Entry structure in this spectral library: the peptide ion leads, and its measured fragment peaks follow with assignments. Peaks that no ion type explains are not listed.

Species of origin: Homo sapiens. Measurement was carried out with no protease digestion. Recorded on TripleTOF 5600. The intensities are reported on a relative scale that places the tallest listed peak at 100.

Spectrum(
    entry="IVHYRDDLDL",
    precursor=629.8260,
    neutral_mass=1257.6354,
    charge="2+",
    peakList=[(110.073, 43, "imm(H)"), (136.078, 8, "imm(Y)"), (185.165, 21, "a2"), (247.128, 13, "y2"), (344.143, 21, "internal DDL"), (350.221, 17, "b3"), (450.225, 22, "b7^2"), (506.766, 14, "b8^2"), (523.749, 92, "y8^2"), (550.226, 30, "internal YRDD"), (564.282, 37, "b9^2"), (572.267, 8, "y5-18"), (573.277, 19, "y9^2"), (746.353, 14, "y6"), (899.428, 34, "b7"), (909.435, 71, "y7"), (1012.520, 13, "b8"), (1028.474, 9, "y8-18"), (1046.489, 100, "y8"), (1127.538, 23, "b9"), (1145.565, 22, "y9")]
)
Match confidence: 99%